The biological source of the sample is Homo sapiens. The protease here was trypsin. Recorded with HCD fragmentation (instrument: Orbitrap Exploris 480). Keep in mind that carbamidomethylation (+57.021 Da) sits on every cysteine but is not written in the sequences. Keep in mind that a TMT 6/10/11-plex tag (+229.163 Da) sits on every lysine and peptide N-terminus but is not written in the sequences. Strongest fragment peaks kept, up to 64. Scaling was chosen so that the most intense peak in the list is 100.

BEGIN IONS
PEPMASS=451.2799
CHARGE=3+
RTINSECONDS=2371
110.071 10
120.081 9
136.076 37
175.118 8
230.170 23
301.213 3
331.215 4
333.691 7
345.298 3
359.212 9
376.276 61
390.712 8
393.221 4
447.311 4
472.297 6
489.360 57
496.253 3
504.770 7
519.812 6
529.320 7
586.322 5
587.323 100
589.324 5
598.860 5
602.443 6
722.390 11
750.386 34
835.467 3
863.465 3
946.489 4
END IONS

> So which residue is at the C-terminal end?
Lysine (K)

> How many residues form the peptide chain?
7 amino acid residues.

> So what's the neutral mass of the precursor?
In daltons, 1350.818, from (m/z − 1.00728) × 3.

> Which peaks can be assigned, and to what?
b3	587.323
y1	376.276
y2	489.360
imm Y	136.076
b4	750.386
tag ion	230.170
a4	722.390
b1	359.212
b2	472.297
y3	602.443
a1	331.215
b5	863.465

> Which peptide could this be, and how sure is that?
ELDYLIK, probability 0.99

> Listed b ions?
b1, b2, b3, b4 and b5.

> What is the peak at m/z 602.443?
m/z 602.443 is assigned as y3, that is, the last 3 residues (LIK), charge 1+.